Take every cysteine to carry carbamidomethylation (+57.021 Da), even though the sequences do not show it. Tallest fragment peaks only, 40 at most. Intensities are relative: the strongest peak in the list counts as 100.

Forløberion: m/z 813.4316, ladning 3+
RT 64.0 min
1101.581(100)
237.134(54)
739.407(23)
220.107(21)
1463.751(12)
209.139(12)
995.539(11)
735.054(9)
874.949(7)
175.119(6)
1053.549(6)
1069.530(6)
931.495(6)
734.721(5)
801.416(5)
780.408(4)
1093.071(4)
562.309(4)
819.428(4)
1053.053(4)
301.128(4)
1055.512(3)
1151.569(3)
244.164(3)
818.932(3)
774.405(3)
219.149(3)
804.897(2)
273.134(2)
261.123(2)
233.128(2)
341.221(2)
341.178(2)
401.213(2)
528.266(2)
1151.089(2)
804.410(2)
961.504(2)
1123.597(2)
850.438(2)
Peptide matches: {"VHPDKLFYSVELRDPLQPER": "99%"}
PTMs: none | Chemical formula: C111H172N30O32 | Theoretical neutral mass: 2437.2754 Da | Precursor mass error: -1.0 ppm | Backbone bonds with an ion: 11 of 19 | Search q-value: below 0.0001 | Organism: Nasonia vitripennis | Neutral mass: 2437.273 Da | Order taken from the database: Y8-E11, L12-D14, P15-Q17, P18-E19
Assignments: 175.119: y1, 401.213: y3, 739.407: y6, 562.309: y9^2, 801.416: y13^2, 874.949: y14^2, 931.495: y15^2, 995.539: y16^2, 1053.053: y17^2, 1101.581: y18^2, 734.721: y18^3, 780.408: y19^3, 237.134: b2, 850.438: b14^2, 1093.071: y18-NH3^2, 209.139: a2, 735.054: y18^3+i, 1053.549: y17^2+i

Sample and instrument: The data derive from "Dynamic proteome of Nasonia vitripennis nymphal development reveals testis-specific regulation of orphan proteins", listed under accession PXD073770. The analysed material came from Nasonia vitripennis. The proteins underwent trypsin digestion. Measurements were performed with Q Exactive HF as the instrument.